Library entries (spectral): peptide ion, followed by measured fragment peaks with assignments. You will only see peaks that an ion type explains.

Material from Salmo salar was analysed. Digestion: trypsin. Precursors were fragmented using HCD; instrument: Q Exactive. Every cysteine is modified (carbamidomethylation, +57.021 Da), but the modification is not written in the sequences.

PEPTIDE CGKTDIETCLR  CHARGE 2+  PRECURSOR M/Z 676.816
175.120   26 "y1";
218.059   21 "b2";
346.155   20 "b3";
549.286   24 "y4";
568.291   24 "y9(2+)";
668.317   20 "parent-17(2+)";
791.399   62 "y6";
906.430   35 "y7";
1007.476   100 "y8"
Probability: 0.99

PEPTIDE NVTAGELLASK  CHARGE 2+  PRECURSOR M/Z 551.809
84.045   3 "imm E-18";
84.082   22 "imm K-17";
86.098   72 "imm L/I";
87.056   7 "a1";
102.056   8 "imm E";
129.103   34 "y1-18";
130.087   6 "y1-17";
147.112   10 "y1";
186.124   100 "a2";
214.119   20 "b2";
234.144   9 "y2";
258.108   3 "internal AGE";
297.156   3 "b3-18";
300.156   8 "internal GEL";
305.181   12 "y3";
315.167   2 "b3";
359.156   3 "internal TAGE";
418.260   5 "y4";
531.352   3 "y5";
717.417   11 "y7";
788.448   8 "y8";
889.500   18 "y9"
Probability: 0.99